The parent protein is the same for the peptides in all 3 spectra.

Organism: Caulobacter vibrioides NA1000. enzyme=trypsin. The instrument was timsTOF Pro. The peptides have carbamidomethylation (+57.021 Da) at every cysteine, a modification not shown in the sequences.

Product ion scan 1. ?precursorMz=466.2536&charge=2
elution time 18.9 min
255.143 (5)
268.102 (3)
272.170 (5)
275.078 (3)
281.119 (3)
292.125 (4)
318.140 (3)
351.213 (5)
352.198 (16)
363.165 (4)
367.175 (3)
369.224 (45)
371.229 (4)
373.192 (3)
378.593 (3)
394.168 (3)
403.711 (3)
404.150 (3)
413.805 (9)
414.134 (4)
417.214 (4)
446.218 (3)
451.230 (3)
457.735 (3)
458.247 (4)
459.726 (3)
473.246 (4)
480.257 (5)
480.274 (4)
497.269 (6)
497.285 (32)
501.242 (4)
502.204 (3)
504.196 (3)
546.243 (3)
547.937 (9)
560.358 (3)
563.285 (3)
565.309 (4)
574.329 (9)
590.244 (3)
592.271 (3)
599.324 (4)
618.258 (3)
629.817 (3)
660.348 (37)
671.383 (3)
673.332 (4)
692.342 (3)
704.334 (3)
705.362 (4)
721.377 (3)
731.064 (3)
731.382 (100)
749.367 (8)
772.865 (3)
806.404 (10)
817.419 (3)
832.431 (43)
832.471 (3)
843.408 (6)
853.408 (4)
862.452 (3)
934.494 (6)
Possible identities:
1) VTAYQPPR [firm]
Peaks accounted for: 272.170 is y2; 369.224 is y3; 497.285 is y4; 731.382 is y6; 832.431 is y7; 563.285 is b5; 660.348 is b6; 255.143 is y2-17; 351.213 is y3-18; 352.198 is y3-17; 480.257 is y4-17; 417.214 is b4-18; 457.735 is precursor-17^2; 363.165 is int. AYQ

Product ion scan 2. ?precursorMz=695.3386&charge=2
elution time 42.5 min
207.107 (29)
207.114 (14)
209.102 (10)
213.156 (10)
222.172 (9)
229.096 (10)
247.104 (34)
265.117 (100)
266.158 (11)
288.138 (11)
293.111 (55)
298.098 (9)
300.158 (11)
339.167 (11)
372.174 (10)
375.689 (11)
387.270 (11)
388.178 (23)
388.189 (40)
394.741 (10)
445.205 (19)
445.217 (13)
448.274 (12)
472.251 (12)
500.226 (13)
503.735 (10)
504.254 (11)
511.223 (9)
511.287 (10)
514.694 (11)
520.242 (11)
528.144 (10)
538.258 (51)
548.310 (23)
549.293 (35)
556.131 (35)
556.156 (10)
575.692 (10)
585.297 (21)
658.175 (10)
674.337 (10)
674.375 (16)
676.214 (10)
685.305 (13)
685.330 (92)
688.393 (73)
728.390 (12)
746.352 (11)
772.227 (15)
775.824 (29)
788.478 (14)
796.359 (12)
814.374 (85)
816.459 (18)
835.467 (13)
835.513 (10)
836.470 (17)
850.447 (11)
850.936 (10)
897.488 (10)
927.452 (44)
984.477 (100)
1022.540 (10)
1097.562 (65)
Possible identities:
1) EYLGLEFSFER [firm]
Peaks accounted for: 538.258 is y4; 685.330 is y5; 814.374 is y6; 927.452 is y7; 984.477 is y8; 1097.562 is y9; 549.293 is y9^2; 293.111 is b2; 520.242 is y4-18; 796.359 is y6-18; 388.189 is b3-18; 445.205 is b4-18; 265.117 is a2

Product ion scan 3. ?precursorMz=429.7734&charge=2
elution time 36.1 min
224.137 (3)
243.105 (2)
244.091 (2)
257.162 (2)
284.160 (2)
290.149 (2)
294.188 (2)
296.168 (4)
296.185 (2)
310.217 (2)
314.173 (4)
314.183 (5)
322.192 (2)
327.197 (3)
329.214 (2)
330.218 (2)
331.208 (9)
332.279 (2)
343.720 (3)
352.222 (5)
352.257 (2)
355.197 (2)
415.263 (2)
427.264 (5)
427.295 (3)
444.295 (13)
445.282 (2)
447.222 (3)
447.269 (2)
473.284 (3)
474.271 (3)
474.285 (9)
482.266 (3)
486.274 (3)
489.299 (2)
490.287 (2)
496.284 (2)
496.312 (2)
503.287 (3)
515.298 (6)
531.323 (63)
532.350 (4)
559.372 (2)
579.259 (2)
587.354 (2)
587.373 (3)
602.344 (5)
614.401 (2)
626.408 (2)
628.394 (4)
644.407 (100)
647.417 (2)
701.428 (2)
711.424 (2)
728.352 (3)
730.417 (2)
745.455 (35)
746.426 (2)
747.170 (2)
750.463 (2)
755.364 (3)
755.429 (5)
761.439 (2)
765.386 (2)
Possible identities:
1) LTLSLGVR [firm]
Peaks accounted for: 331.208 is y3; 444.295 is y4; 531.323 is y5; 644.407 is y6; 745.455 is y7; 257.162 is y2-17; 314.183 is y3-17; 427.264 is y4-17; 310.217 is b3-18

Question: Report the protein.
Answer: OAR protein (CCNA_00974, A0A0H3C6X0).

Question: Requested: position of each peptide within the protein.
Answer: LTLSLGVR (566-573), EYLGLEFSFER (825-835), VTAYQPPR (1038-1045).

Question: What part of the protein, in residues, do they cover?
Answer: 3% (27 of 1055 residues).